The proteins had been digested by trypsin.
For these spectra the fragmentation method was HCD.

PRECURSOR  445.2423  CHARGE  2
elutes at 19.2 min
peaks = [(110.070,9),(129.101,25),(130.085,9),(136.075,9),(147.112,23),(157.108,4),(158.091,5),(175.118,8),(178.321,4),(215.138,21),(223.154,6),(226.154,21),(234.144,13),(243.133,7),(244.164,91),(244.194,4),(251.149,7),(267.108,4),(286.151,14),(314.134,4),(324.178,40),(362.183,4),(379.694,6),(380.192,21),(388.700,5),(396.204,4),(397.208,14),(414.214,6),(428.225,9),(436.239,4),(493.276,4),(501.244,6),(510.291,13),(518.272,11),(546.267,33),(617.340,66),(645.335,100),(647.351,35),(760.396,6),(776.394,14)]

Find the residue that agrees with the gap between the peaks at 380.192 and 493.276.
The separation is 113.084, consistent with leucine or isoleucine (L/I) at residue mass 113.084.

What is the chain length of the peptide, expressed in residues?
The peptide is 7 residues long.

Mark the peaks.
y1 = 147.112, y2 = 234.144, y3 = 397.208, y4 = 510.291, y5 = 647.351, y5^2 = 324.178, y6 = 776.394, y6^2 = 388.700, b2 = 243.133, b3 = 380.192, b4 = 493.276, y1-H2O = 129.101, y1-NH3 = 130.085, y6-H2O^2 = 379.694, b3-H2O = 362.183, a2 = 215.138, precursor-H2O^2 = 436.239, internal HIY = 414.214, internal HIYS = 501.244, imm. H = 110.070, imm. Y = 136.075

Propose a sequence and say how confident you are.
LEHIYSK
Confidence: 99%